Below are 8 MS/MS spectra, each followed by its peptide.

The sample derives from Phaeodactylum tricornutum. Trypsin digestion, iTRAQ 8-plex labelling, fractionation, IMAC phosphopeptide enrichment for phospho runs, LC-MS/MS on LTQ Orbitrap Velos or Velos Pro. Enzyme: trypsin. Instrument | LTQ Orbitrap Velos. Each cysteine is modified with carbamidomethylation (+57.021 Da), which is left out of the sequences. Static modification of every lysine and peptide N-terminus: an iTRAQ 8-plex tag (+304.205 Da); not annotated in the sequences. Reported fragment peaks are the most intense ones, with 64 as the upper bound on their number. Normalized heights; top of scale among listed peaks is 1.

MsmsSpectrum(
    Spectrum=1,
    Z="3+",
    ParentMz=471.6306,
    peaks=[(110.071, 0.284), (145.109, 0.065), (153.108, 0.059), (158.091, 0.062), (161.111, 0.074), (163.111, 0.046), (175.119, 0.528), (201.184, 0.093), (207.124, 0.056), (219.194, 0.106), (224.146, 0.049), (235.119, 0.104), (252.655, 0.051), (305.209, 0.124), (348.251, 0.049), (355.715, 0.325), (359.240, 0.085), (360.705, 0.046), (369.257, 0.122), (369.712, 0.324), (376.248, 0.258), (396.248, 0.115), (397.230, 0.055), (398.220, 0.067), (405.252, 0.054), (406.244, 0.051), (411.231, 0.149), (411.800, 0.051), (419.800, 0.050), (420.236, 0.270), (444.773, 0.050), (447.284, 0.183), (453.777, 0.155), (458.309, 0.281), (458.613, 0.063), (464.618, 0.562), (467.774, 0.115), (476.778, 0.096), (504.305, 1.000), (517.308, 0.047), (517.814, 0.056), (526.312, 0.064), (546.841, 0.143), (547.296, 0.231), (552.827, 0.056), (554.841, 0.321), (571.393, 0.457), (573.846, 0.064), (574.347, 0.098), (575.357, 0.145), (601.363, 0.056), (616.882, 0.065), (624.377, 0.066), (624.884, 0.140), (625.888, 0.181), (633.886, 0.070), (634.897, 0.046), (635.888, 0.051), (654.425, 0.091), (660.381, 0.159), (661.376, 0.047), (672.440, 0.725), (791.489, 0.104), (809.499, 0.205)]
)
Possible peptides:
- AAGPHTLVALR via the M+3 peak - secure
Modified residues: only the fixed ones
Explained intensity: 68%
Protein match: SEC7 domain-containing protein (PHATRDRAFT_54143, B7FTA4)
Location: 122-132
Precursor neutral mass: 1411.870 Da (M+3 peak)
Peak labels: 175.119 -> y1 | 359.240 -> y3 | 458.309 -> y4 | 571.393 -> y5 | 672.440 -> y6 | 809.499 -> y7 | 405.252 -> y7(2+) | 453.777 -> y8(2+) | 517.814 -> y10(2+) | 376.248 -> b1 | 447.284 -> b2 | 504.305 -> b3 | 601.363 -> b4 | 369.712 -> b5(2+) | 420.236 -> b6(2+) | 476.778 -> b7(2+) | 526.312 -> b8(2+) | 158.091 -> y1-NH3 | 654.425 -> y6-H2O | 791.489 -> y7-H2O | 396.248 -> y7-H2O(2+) | 444.773 -> y8-H2O(2+) | 360.705 -> b5-H2O(2+) | 411.231 -> b6-H2O(2+) | 467.774 -> b7-H2O(2+) | 517.308 -> b8-H2O(2+) | 552.827 -> b9-H2O(2+) | 348.251 -> a1 | 464.618 -> prec-H2O(3+) | 207.124 -> PH-CO internal | 235.119 -> PH internal | 110.071 -> imm H | 305.209 -> cleaved tag

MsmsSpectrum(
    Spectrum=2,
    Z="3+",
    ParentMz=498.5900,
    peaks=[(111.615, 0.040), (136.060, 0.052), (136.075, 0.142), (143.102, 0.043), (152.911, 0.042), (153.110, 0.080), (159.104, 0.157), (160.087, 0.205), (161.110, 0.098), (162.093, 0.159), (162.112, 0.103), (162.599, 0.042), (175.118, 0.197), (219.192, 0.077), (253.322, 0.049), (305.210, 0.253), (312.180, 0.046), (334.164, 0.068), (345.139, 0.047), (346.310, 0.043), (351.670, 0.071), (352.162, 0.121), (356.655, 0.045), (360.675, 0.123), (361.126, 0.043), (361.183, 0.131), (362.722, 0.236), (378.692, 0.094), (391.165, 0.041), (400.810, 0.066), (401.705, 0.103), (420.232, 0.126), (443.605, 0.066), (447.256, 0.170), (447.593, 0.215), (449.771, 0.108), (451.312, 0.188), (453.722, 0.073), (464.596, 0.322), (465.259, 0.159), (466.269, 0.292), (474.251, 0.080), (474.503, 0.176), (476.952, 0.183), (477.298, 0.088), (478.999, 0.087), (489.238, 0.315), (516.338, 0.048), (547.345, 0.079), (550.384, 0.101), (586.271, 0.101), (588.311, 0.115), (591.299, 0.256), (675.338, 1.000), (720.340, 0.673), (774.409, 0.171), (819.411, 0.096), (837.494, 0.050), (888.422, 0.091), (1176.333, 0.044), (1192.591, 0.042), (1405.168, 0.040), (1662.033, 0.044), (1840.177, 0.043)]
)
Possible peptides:
- N(deam)GNEVSVQADR - secure
Modified residues: deamidation on N1
Explained intensity: 40%
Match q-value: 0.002
Protein match: Gfo/Idh/MocA-like oxidoreductase N-terminal domain-containing protein (PHATRDRAFT_49287, B7GA38)
Location: 1059-1069
Precursor neutral mass: 1492.748 Da
Peak labels: 175.118 -> y1 | 361.183 -> y3 | 489.238 -> y4 | 588.311 -> y5 | 675.338 -> y6 | 774.409 -> y7 | 420.232 -> b1 | 591.299 -> b3 | 720.340 -> b4 | 819.411 -> b5 | 888.422 -> b6-H2O | 305.210 -> cleaved tag

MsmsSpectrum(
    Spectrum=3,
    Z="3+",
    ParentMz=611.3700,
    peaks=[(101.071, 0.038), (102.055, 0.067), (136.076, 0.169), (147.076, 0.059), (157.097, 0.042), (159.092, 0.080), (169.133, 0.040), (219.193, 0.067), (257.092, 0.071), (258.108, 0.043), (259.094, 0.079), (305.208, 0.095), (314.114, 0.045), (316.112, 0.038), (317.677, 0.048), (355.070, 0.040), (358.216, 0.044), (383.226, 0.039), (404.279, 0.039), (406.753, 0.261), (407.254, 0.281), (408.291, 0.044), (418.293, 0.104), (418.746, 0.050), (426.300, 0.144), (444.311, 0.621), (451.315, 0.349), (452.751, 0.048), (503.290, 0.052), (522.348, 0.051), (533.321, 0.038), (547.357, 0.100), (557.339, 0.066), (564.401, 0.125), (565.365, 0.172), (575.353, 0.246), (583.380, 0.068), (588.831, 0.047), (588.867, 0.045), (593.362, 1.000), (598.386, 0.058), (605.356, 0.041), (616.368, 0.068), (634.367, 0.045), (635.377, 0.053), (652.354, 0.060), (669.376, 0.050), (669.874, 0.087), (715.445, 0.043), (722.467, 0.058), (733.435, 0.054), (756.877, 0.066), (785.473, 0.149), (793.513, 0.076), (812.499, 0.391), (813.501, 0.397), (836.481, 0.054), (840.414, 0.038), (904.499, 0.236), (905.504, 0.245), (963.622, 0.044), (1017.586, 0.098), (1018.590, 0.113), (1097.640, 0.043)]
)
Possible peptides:
- EVTVGGGLPVINTLR via the M+3 peak - secure
Modified residues: only the fixed ones
Explained intensity: 31%
Protein match: Bifunctional aspartokinase (PHATRDRAFT_22113, B7G5P2)
Location: 660-674
Precursor neutral mass: 1831.088 Da (M+3 peak)
Peak labels: 503.290 -> y4 | 616.368 -> y5 | 715.445 -> y6 | 812.499 -> y7 | 406.753 -> y7(2+) | 533.321 -> b2 | 634.367 -> b3 | 733.435 -> b4 | 904.499 -> b7 | 1017.586 -> b8 | 102.055 -> imm E | 407.254 -> y7(2+)+i | 813.501 -> y7+i | 905.504 -> b7+i | 1018.590 -> b8+i

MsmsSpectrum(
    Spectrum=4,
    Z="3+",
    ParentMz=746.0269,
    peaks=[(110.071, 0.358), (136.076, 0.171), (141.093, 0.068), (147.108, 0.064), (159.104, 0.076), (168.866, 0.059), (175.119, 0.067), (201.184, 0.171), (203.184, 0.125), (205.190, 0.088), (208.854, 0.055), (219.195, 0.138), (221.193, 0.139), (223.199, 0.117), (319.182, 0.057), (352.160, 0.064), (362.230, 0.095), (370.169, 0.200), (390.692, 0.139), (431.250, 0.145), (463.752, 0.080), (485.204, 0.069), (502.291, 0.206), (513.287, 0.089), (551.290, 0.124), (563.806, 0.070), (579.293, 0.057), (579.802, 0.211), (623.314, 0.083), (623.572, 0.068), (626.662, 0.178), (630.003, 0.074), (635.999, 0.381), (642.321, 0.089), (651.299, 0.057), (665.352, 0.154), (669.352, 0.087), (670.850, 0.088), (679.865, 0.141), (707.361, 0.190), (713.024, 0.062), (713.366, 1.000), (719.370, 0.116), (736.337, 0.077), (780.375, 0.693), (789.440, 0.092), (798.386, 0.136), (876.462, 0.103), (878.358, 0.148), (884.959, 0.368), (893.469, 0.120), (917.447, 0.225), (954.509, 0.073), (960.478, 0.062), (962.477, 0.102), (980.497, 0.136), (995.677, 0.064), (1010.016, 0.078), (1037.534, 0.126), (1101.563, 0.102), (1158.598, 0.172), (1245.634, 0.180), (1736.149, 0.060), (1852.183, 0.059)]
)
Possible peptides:
- GS(ph)AYDLSGPSKDHVD - secure
Modified residues: phosphorylation on S2
Explained intensity: 57%
Protein match: Ammonium transporter (PTTT1_LOCUS10125, A0A8J9X082)
Location: 419-433
Precursor neutral mass: 2235.059 Da
Peak labels: 370.169 -> y3 | 485.204 -> y4 | 1101.563 -> y7 | 551.290 -> y7(2+) | 1158.598 -> y8 | 579.802 -> y8(2+) | 1245.634 -> y9 | 623.314 -> y9(2+) | 679.865 -> y10(2+) | 362.230 -> b1 | 878.358 -> b5 | 876.462 -> b11(2+) | 352.160 -> y3-H2O | 670.850 -> y10-H2O(2+) | 431.250 -> b2-H3PO4 | 502.291 -> b3-H3PO4 | 665.352 -> b4-H3PO4 | 780.375 -> b5-H3PO4 | 893.469 -> b6-H3PO4 | 980.497 -> b7-H3PO4 | 1037.534 -> b8-H3PO4 | 884.959 -> b12-H3PO4(2+) | 713.366 -> prec-H3PO4(3+) | 110.071 -> imm H | 136.076 -> imm Y

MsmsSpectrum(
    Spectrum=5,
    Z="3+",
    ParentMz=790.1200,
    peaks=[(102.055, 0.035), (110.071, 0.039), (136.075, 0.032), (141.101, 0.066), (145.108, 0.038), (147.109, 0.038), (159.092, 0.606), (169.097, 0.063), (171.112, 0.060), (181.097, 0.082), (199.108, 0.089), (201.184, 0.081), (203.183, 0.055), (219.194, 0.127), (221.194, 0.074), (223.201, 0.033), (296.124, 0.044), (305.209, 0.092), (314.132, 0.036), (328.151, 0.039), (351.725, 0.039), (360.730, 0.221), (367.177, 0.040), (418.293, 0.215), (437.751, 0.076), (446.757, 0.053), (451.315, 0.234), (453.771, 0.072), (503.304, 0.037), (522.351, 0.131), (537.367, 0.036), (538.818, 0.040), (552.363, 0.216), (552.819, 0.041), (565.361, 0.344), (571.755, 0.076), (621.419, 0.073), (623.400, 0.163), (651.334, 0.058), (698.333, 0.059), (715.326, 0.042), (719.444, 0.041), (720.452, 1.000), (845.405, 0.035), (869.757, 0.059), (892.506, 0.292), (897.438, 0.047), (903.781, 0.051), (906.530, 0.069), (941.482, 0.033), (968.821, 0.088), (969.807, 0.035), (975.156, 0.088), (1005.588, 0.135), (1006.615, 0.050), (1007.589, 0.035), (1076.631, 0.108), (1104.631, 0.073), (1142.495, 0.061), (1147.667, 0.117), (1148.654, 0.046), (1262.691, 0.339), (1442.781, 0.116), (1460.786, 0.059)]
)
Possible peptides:
- LFPTEIAADPTWPATK via the M+2 peak - secure
Modified residues: only the fixed ones
Explained intensity: 74%
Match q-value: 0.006
Protein match: Amine oxidase (PTTT1_LOCUS12272, A0A8J9X259)
Location: 468-483
Precursor neutral mass: 2367.338 Da (M+2 peak)
Peak labels: 451.315 -> y1 | 552.363 -> y2 | 623.400 -> y3 | 720.452 -> y4 | 360.730 -> y4(2+) | 906.530 -> y5 | 453.771 -> y5(2+) | 1007.589 -> y6 | 1104.631 -> y7 | 552.819 -> y7(2+) | 418.293 -> b1 | 565.361 -> b2 | 892.506 -> b5 | 1005.588 -> b6 | 1076.631 -> b7 | 1147.667 -> b8 | 1262.691 -> b9 | 1460.786 -> b11 | 351.725 -> y4-H2O(2+) | 1442.781 -> b11-H2O | 537.367 -> a2 | 141.101 -> PA-CO internal | 169.097 -> PA internal | 171.112 -> PT-CO internal | 181.097 -> PT-H2O internal | 199.108 -> PT internal | 296.124 -> DPT-H2O internal | 314.132 -> DPT internal | 328.151 -> PTE internal | 102.055 -> imm E | 159.092 -> imm W | 305.209 -> cleaved tag

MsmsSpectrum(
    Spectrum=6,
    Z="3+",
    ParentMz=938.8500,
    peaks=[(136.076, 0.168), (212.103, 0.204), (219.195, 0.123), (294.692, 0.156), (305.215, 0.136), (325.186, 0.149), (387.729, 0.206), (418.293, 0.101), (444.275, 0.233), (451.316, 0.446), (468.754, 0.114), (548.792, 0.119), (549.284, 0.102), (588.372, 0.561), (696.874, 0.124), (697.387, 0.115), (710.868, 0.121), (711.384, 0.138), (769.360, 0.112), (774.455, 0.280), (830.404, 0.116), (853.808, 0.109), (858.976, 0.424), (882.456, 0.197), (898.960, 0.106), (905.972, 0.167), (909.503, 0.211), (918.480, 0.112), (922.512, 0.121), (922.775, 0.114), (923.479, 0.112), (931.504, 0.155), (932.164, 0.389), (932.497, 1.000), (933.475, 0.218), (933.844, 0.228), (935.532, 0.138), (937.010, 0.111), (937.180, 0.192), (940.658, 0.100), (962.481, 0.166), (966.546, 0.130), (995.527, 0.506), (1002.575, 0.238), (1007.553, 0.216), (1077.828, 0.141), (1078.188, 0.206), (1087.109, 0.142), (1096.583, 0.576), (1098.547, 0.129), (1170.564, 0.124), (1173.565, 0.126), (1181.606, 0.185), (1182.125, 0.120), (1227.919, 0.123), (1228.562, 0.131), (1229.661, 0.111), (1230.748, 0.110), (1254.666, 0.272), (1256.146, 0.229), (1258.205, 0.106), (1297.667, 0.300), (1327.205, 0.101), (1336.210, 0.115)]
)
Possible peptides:
- GYDEIITPNIYNLDLWHK via the M+2 peak - secure
Modified residues: only the fixed ones
Explained intensity: 53%
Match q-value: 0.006
Protein match: threonine--tRNA ligase (PTTT1_LOCUS45069, A0A8J9SDB7)
Location: 51-68
Precursor neutral mass: 2813.528 Da (M+2 peak)
Peak labels: 451.316 -> y1 | 588.372 -> y2 | 294.692 -> y2(2+) | 774.455 -> y3 | 387.729 -> y3(2+) | 444.275 -> y4(2+) | 1002.575 -> y5 | 696.874 -> y8(2+) | 858.976 -> y11(2+) | 909.503 -> y12(2+) | 1087.109 -> y15(2+) | 769.360 -> b4 | 882.456 -> b5 | 995.527 -> b6 | 1096.583 -> b7 | 1181.606 -> b17(2+) | 932.164 -> prec-H2O(3+) | 932.497 -> prec-NH3(3+) | 212.103 -> PN internal | 325.186 -> PNI internal | 136.076 -> imm Y | 305.215 -> cleaved tag

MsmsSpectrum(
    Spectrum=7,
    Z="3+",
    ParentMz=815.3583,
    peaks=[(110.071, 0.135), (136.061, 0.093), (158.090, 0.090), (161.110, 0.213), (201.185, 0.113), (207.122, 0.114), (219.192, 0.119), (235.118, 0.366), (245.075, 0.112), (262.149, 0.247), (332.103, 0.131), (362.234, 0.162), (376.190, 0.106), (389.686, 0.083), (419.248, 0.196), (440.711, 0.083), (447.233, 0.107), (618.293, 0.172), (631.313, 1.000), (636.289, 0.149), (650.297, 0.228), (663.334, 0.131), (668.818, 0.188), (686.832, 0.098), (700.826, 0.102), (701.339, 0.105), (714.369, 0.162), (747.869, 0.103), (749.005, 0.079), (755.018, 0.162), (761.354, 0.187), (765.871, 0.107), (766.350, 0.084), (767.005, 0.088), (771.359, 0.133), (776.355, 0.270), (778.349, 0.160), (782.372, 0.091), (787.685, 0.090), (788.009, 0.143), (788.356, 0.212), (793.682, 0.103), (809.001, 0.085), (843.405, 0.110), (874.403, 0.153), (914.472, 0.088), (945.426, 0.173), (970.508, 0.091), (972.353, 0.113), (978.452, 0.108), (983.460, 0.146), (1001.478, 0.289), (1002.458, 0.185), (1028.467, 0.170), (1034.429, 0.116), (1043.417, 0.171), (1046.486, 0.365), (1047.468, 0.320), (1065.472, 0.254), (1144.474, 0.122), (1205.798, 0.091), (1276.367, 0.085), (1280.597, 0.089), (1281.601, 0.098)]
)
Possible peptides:
- GGPM(ox)DQ(deam)ASPHTAS(ph)SSPSANSR via the M+1 peak - probable
Modified residues: oxidation on M4, deamidation on Q6 and phosphorylation on S13
Explained intensity: 60%
Protein match: Myosin B (C6JVY4)
Location: 1912-1932
Precursor neutral mass: 2443.053 Da (M+1 peak)
Peak labels: 262.149 -> y2 | 376.190 -> y3 | 447.233 -> y4 | 631.313 -> y6 | 1043.417 -> y10 | 1144.474 -> y11 | 362.234 -> b1 | 419.248 -> b2 | 663.334 -> b4 | 978.452 -> b7 | 1065.472 -> b8 | 650.297 -> b10(2+) | 700.826 -> b11(2+) | 1034.429 -> b18(2+) | 158.090 -> y1-NH3 | 788.356 -> y8-NH3 | 874.403 -> y9-H3PO4 | 945.426 -> y10-H3PO4 | 1046.486 -> y11-H3PO4 | 1280.597 -> y13-H3PO4 | 714.369 -> b5-CH4SO | 843.405 -> b6-CH4SO | 1001.478 -> b8-CH4SO | 1047.468 -> b8-H2O | 1281.601 -> b10-H2O | 782.372 -> prec-H3PO4(3+) | 793.682 -> prec-CH4SO(3+) | 809.001 -> prec-H2O(3+) | 207.122 -> PH-CO internal | 235.118 -> PH internal | 245.075 -> DQ(deam) internal | 110.071 -> imm H

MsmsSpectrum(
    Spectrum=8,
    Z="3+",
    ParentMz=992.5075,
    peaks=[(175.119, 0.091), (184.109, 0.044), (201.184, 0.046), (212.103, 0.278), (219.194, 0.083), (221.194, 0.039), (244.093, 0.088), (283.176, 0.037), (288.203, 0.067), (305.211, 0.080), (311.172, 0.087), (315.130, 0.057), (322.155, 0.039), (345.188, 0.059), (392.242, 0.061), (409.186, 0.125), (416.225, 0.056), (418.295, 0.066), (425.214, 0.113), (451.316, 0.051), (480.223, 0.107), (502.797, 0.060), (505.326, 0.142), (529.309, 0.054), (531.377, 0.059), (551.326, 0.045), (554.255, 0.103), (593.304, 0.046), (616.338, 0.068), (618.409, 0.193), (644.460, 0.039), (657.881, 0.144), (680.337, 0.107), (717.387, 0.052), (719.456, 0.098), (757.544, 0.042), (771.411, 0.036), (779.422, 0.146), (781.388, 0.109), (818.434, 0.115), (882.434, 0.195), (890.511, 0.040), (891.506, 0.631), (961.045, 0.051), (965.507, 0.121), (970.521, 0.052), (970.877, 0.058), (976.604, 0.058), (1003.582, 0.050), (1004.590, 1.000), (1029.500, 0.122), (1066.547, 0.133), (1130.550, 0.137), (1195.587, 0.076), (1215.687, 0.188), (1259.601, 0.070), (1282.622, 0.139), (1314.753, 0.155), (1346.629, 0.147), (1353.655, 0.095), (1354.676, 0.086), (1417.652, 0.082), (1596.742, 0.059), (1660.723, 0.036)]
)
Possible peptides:
- SIITGDLPNVNEASETFTTSLASM(ox)R via the M+1 peak - secure
Modified residues: oxidation on M24
Explained intensity: 81%
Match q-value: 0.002
Protein match: Uncharacterized protein (PHATRDRAFT_43270, B7FR70)
Location: 165-189
Precursor neutral mass: 2974.501 Da (M+1 peak)
Peak labels: 175.119 -> y1 | 322.155 -> y2 | 409.186 -> y3 | 480.223 -> y4 | 593.304 -> y5 | 680.337 -> y6 | 781.388 -> y7 | 882.434 -> y8 | 1029.500 -> y9 | 1130.550 -> y10 | 1259.601 -> y11 | 1346.629 -> y12 | 1417.652 -> y13 | 1660.723 -> y15 | 392.242 -> b1 | 505.326 -> b2 | 618.409 -> b3 | 719.456 -> b4 | 891.506 -> b6 | 1004.590 -> b7 | 1215.687 -> b9 | 1314.753 -> b10 | 345.188 -> y3-CH4SO | 416.225 -> y4-CH4SO | 529.309 -> y5-CH4SO | 616.338 -> y6-CH4SO | 717.387 -> y7-CH4SO | 818.434 -> y8-CH4SO | 965.507 -> y9-CH4SO | 1066.547 -> y10-CH4SO | 1195.587 -> y11-CH4SO | 1282.622 -> y12-CH4SO | 1353.655 -> y13-CH4SO | 1596.742 -> y15-CH4SO | 184.109 -> PN-CO internal | 212.103 -> PN internal | 244.093 -> NE internal | 311.172 -> PNV internal | 315.130 -> NEA internal | 425.214 -> PNVN internal | 554.255 -> PNVNE internal | 305.211 -> cleaved tag